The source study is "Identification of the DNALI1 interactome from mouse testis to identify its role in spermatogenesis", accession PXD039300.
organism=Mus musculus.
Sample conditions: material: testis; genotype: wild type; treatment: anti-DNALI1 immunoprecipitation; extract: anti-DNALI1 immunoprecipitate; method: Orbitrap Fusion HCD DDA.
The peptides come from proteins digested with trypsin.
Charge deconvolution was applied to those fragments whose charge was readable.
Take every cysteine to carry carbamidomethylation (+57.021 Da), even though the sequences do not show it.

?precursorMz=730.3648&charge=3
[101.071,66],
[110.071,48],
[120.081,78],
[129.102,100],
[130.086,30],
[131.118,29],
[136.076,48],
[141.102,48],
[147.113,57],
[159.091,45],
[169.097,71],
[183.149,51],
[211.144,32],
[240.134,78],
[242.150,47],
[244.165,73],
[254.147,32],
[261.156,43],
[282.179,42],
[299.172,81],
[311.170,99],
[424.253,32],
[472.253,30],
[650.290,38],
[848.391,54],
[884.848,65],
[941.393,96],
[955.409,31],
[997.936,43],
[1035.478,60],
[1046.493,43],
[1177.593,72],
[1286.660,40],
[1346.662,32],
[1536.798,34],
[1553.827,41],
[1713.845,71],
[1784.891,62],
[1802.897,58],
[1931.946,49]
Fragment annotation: 110.071 [H immonium] | 120.081 [F immonium] | 129.102 [y1-18] | 130.086 [y1-17] | 147.113 [y1] | 240.134 [b3-18] | 1286.660 [y11] | 1536.798 [y14-17] | 1553.827 [y14] | 1713.845 [y15] | 1784.891 [y16] | 1931.946 [y17]
Interpretation: GSLFACS[Dehydrated]VVHEGLHNHLTTK
Estimated confidence: less likely, 25%
Alternative assignments: GS[Dehydrated]LFACSVVHEGLHNHLTTK, less likely, 5%
The fragments leave the site open.
Precursor neutral mass: 2188.073 Da